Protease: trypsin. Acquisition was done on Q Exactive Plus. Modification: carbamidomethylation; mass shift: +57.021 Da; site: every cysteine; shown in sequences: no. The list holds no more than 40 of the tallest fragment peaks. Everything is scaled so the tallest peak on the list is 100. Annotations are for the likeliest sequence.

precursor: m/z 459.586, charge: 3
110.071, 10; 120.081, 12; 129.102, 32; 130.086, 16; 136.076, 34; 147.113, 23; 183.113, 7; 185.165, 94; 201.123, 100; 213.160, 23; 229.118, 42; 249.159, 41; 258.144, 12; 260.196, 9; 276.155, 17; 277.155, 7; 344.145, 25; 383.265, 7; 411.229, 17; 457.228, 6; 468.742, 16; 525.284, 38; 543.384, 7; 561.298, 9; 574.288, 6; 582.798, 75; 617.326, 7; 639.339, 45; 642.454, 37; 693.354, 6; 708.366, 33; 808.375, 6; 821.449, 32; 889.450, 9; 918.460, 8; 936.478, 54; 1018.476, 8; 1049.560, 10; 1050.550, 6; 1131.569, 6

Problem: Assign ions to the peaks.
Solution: 147.113 (y1 +K); 276.155 (y2 +E); 561.298 (y4 +RE); 708.366 (y5 +F); 821.449 (y6 +L); 411.229 (y6^2); 936.478 (y7 +D); 468.742 (y7^2); 1049.560 (y8 +L); 525.284 (y8^2); 582.798 (y9^2 +D); 639.339 (y10^2 +L); 213.160 (b2 +VL); 129.102 (y1-H2O); 130.086 (y1-NH3); 258.144 (y2-H2O); 918.460 (y7-H2O); 574.288 (y9-NH3^2); 185.165 (a2); 201.123 (int. LD-CO); 229.118 (int. LD); 344.145 (int. DLD); 457.228 (int. LDLD); 120.081 (immonium F)

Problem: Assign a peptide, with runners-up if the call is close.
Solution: VLDLDLFREEK
Estimated probability: 0.99